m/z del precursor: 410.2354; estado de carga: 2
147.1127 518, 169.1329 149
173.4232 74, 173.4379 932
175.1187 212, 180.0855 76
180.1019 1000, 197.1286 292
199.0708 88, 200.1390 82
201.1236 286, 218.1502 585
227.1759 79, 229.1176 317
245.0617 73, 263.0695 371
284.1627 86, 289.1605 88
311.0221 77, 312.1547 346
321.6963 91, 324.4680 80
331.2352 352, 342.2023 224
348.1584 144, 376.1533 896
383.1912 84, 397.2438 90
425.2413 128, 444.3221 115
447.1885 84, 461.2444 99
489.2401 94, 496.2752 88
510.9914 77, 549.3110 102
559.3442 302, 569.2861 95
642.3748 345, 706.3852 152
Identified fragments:
147.1127: y1
218.1502: y2
331.2352: y3
444.3221: y4
559.3442: y5
706.3852: y6
376.1533: b3
489.2401: b4
200.1390: y2-18
201.1236: y2-17
197.1286: b2-64
312.1547: b3-64
425.2413: b4-64
348.1584: a3
461.2444: a4
342.2023: int. DIL
ID: LM[Oxidation]DILAK (99%)
Modified residues: oxidation on M2
Elemental formula: C36H66N8O11S
Monoisotopic mass: 818.4572 Da
Error: -1.1 ppm
Backbone bonds with an ion: 6 of 6
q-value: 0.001
Protein match: Cell wall protein cwp22 (cwp22, Q183E7)
Neutral mass: 818.456 Da
Residues the ladder does not order: none

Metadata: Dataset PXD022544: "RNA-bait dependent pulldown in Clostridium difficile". The sample was obtained from Clostridioides difficile 630. Sample details: strain: 630; material: cell lysate; extract: RNA-bait pull-down eluate (streptavidin beads). Digestion enzyme: trypsin. Mass spectrometer: Orbitrap Fusion. Fragmentation method: HCD.